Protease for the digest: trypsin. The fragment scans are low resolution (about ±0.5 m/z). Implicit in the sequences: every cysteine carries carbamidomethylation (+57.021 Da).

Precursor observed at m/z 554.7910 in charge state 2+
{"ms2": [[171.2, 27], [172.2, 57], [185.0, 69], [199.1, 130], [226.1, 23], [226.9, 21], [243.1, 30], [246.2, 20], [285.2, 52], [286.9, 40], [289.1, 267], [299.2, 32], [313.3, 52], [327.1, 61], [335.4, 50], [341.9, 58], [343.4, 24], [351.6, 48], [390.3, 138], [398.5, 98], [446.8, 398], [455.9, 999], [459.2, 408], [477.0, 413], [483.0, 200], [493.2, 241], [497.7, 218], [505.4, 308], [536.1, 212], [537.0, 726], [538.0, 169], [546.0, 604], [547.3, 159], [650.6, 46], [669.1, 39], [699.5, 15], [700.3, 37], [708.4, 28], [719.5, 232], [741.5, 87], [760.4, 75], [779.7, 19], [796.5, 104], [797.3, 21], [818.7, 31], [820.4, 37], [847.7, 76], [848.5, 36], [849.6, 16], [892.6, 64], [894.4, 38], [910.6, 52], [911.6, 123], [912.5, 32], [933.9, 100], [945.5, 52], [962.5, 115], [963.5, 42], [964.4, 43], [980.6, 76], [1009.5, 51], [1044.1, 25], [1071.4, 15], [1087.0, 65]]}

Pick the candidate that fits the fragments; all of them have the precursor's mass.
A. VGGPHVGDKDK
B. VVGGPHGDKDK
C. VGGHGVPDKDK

Answer: B

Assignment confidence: firm, 99%
Fragment annotation:
ion	m/z
a2	171.2
b2	199.1
a4	285.2
b4	313.3
y3	390.3
y9(2+)	455.9
y4	505.4
prec-H2O(2+)	546.0
b6	547.3
y6	699.5
b8	719.5
y7	796.5
y7 iso1	797.3
b9	847.7
y9-H2O	892.6
y9	910.6
b10-NH3	945.5
b10	962.5
b10 iso1	963.5
y10	1009.5